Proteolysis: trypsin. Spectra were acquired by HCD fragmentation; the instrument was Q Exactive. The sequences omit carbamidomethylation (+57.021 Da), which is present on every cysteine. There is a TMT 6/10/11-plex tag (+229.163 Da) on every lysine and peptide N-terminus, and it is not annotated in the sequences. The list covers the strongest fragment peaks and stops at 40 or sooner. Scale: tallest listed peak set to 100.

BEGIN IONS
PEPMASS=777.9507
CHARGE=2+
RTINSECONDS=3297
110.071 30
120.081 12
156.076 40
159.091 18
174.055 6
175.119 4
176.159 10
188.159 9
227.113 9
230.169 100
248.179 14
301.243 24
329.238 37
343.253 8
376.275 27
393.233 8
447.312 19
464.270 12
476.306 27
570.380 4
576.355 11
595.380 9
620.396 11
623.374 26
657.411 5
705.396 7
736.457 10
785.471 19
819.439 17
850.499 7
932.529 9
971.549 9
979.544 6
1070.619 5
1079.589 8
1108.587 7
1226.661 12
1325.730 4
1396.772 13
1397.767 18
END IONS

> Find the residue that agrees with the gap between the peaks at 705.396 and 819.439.
Subtraction gives 114.043, which matches the residue mass of asparagine (N) (114.043).

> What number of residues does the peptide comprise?
The peptide has 9 residues.

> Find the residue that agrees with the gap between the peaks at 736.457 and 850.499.
Gap 114.042: asparagine (N), residue mass 114.043.

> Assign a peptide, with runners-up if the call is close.
VFFINEEAK
P(correct): 0.99

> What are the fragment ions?
120.081 Imm-F; 230.169 whole tag; 301.243 a1; 329.238 b1; 376.275 y1; 447.312 y2; 476.306 b2; 576.355 y3; 595.380 a3; 623.374 b3; 705.396 y4; 736.457 b4; 819.439 y5; 850.499 b5; 932.529 y6; 979.544 b6; 1079.589 y7; 1108.587 b7; 1226.661 y8

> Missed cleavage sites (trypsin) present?
No missed cleavages.

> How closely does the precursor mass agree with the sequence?
Calculated m/z: 777.9502; error: +0.6 ppm.